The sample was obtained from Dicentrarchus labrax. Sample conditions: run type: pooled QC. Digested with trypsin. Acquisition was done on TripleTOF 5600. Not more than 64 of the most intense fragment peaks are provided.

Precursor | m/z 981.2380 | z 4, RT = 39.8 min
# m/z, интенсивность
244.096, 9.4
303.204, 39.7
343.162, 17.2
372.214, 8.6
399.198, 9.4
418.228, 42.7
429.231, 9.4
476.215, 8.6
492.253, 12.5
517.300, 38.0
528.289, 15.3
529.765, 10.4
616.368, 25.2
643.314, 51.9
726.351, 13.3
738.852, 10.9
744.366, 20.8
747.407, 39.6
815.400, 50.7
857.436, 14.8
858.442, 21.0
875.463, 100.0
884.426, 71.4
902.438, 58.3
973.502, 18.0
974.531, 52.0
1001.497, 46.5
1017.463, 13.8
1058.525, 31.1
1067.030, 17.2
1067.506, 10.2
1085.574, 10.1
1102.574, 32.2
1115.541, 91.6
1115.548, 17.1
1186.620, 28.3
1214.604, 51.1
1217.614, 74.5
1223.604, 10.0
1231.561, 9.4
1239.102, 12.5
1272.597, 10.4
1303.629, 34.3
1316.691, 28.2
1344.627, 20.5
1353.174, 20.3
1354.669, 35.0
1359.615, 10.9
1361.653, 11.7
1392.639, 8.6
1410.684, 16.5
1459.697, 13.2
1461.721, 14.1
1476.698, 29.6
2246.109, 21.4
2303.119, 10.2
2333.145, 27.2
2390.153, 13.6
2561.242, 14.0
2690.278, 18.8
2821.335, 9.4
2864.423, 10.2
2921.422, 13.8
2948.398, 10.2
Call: RGTGGVDTASVGGVFDISNADRLGSSEVDQVQMVVDGVK (confident, 99%)
PTMs: none; Theoretical neutral mass: 3920.9174 Da; Error: +1.4 ppm; Matched intensity: 91%; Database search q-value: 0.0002; From protein: creatine kinase (ckmb, A0A8C4FDU7); Position in protein: 324-362; Observed mass: 3920.923 Da; Residues the ladder does not order: R1-V6, S18-D21, G37-K39
Annotated peaks: 303.204 y3, 343.162 VDQ internal, 399.198 b9-H2O²⁺, 418.228 y4, 429.231 y8-H2O²⁺, 492.253 b11-H2O²⁺, 517.300 y5, 528.289 b6, 529.765 b12²⁺, 616.368 y6, 643.314 b7, 726.351 b8-H2O, 738.852 b16²⁺, 744.366 b8, 747.407 y7, 815.400 b9, 858.442 y8-NH3, 875.463 y8, 884.426 b10-H2O, 902.438 b10, 973.502 y18²⁺, 974.531 y9, 1001.497 b11, 1058.525 b12, 1067.030 b22²⁺, 1085.574 y10-NH3, 1102.574 y10, 1115.541 b13, 1186.620 a14, 1214.604 b14, 1217.614 y11, 1223.604 y23²⁺, 1239.102 b26²⁺, 1272.597 y24-NH3²⁺, 1303.629 b27²⁺, 1316.691 y12, 1344.627 b28-NH3²⁺, 1353.174 b28²⁺, 1354.669 y25²⁺, 1410.684 b29²⁺, 1459.697 b16-NH3, 1476.698 b16, 2246.109 b23, 2303.119 b24, 2333.145 y22, 2390.153 b25, 2561.242 y24, 2690.278 y25-H2O, 2864.423 y27, 2921.422 y28, 2948.398 b30